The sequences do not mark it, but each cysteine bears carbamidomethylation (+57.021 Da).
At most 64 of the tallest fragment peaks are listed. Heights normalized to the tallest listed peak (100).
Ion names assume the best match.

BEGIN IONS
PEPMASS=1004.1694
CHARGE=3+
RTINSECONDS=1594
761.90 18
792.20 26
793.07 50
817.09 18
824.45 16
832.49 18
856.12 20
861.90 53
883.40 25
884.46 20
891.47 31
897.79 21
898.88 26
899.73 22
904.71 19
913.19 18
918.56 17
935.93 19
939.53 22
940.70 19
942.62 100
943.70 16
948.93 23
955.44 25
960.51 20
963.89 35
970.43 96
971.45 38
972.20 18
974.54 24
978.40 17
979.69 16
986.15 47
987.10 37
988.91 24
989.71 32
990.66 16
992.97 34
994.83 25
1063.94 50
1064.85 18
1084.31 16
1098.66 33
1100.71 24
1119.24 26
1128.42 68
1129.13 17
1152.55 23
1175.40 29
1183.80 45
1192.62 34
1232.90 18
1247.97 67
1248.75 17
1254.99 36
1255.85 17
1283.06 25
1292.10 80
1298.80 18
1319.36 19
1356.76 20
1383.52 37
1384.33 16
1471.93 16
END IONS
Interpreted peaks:
ion	m/z
y7	883.40
y8	970.43
y9	1098.66
y11	1298.80
y16++	963.89
y18++	1063.94
y19++	1128.42
y22++	1292.10
y23+++	904.71
b22++	1254.99
b24++	1383.52
y8 13C	971.45
Peptide: ADLEAQQESLKEEQLSLKSNHEQEVK
Match confidence: confident, 99%
Also possible: n/a
Modified residues: none; Mass error: -0.9 ppm; Intensity explained: 28%; Backbone bonds with an ion: 11 of 25; Observed mass: 3009.486 Da; Order not shown by the fragments: A1-L3, A5-Q7, S9-L10, K11-L15, S16-L17, N20-E22, Q23-E24, V25-K26

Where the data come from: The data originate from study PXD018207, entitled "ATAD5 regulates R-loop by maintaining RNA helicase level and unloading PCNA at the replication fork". The sample material stems from Homo sapiens. Experimental condition: strain: HEK293T; material: nuclear extract; extract: Strep-Tactin pull-down. Cleaved with trypsin. Fragmentation by CID; spectra measured on Orbitrap Fusion Lumos. Fragment m/z values are accurate only to about 0.5.